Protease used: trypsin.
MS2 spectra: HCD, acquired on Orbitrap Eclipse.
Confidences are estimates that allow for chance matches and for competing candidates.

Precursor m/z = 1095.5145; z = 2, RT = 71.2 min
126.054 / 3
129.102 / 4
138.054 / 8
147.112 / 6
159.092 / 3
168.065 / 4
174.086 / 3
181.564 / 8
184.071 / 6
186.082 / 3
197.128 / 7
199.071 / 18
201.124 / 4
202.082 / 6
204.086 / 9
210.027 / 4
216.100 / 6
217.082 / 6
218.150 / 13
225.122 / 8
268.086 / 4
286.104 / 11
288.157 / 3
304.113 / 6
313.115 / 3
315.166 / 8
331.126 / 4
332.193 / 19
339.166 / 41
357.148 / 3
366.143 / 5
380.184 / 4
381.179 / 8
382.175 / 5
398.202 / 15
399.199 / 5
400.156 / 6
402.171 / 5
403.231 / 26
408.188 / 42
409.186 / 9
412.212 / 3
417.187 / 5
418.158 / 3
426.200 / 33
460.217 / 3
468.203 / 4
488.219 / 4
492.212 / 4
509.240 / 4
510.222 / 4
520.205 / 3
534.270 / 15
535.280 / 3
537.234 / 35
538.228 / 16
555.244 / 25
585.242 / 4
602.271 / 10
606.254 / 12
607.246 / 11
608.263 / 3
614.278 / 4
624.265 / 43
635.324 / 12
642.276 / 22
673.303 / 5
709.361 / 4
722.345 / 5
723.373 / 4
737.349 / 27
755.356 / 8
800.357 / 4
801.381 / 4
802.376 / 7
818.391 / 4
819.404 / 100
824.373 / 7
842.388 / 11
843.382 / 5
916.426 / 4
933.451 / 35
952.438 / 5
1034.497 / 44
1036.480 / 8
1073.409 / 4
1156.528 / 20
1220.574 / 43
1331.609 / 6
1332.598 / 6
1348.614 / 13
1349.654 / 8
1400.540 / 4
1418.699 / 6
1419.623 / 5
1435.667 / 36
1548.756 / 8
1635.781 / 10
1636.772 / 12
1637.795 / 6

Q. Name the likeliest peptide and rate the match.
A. [Gln->pyro-Glu]-QLNSESLSQWTNPSTMANAK (0.99)

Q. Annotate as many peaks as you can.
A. {"147.11": "y1 +K", "218.15": "y2 +A", "332.19": "y3 +N", "403.23": "y4 +A", "534.27": "y5 +M", "635.32": "y6 +T", "722.35": "y7 +S", "819.40": "y8 +P", "933.45": "y9 +N", "1034.50": "y10 +T", "1220.57": "y11 +W", "1348.61": "y12 +Q", "1435.67": "y13 +S", "1548.76": "y14 +L", "1635.78": "y15 +S", "818.39": "y15++", "225.12": "b2 +[Gln->pyro-Glu]-QL", "339.17": "b3 +N", "426.20": "b4 +S", "555.24": "b5 +E", "642.28": "b6 +S", "755.36": "b7 +L", "842.39": "b8 +S", "1156.53": "b10 +QW", "129.10": "y1-H2O", "201.12": "y2-NH3", "315.17": "y3-NH3", "801.38": "y8-H2O", "802.38": "y8-NH3", "916.43": "y9-NH3", "509.24": "y10-NH3++", "602.27": "y11-NH3++", "1331.61": "y12-NH3", "408.19": "b4-H2O", "537.23": "b5-H2O", "624.27": "b6-H2O", "737.35": "b7-H2O", "824.37": "b8-H2O", "952.44": "b9-H2O", "197.13": "a2", "398.20": "a4", "614.28": "a6", "174.09": "int NS-CO", "184.07": "int NS-H2O", "199.07": "int SE-H2O", "202.08": "int NS", "216.10": "int SQ", "217.08": "int SE", "286.10": "int SES-H2O", "288.16": "int SLS", "304.11": "int SES", "313.12": "int NSE-H2O", "331.13": "int NSE", "418.16": "int NSES", "488.22": "int PSTMA", "159.09": "W immonium", "1636.77": "y15 isotope"}

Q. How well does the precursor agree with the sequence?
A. Theoretical m/z = 1095.5102, thus error = +3.9 ppm.

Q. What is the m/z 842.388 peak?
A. The peak at m/z 842.388 is the ion b8, which here means the first 8 residues (QLNSESLS), charge 1+.

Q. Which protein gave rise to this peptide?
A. Serpin B5 (SERPINB5, P36952), residues 249 to 268.